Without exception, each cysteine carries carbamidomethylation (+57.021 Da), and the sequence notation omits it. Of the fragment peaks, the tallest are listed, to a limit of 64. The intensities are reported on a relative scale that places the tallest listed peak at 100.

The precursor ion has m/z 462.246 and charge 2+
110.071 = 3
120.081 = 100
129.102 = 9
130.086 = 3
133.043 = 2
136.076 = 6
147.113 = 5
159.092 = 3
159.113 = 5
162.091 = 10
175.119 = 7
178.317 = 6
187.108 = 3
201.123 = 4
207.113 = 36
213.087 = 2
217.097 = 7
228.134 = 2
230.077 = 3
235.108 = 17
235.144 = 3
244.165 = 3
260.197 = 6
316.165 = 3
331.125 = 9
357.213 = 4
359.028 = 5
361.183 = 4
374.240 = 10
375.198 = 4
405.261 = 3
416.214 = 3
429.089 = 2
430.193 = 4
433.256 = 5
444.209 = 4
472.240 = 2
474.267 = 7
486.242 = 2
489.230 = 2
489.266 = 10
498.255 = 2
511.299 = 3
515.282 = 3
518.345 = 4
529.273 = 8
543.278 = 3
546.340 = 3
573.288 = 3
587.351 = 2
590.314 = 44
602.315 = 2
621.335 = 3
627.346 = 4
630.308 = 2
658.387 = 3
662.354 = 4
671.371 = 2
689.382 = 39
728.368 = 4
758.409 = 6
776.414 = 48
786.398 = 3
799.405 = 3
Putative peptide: FSVTDNLK - 0.99
Mods: none
Elemental formula: C41H66N10O14
Matched intensity: 74%
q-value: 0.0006
Annotation: 147.11 -> y1+, 260.20 -> y2+, 374.24 -> y3+, 489.27 -> y4+, 590.31 -> y5+, 689.38 -> y6+, 776.41 -> y7+, 235.11 -> b2+, 129.10 -> y1-H2O+, 130.09 -> y1-NH3+, 357.21 -> y3-NH3+, 472.24 -> y4-NH3+, 573.29 -> y5-NH3+, 671.37 -> y6-H2O+, 758.41 -> y7-H2O+, 217.10 -> b2-H2O+, 316.17 -> b3-H2O+, 207.11 -> a2+, 159.11 -> internal SV-CO, 187.11 -> internal SV, 201.12 -> internal VT, 228.13 -> internal NL, 230.08 -> internal DN, 331.13 -> internal TDN, 430.19 -> internal VTDN, 444.21 -> internal TDNL, 120.08 -> immonium F
Likely also present: KDSTGICFIGER (3+, m/z 461.56): 175.12 -> y1+, 361.18 -> y3+, 474.27 -> y4+, 489.23 -> b5+, 602.32 -> b6+, 621.34 -> y5+

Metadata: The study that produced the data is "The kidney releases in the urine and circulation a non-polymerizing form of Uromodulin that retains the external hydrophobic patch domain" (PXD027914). The sample: organism: Homo sapiens; method: Orbitrap Fusion Lumos, trypsin digest, EThcD. Proteolytic enzyme: trypsin. MS2 fragmentation method: HCD.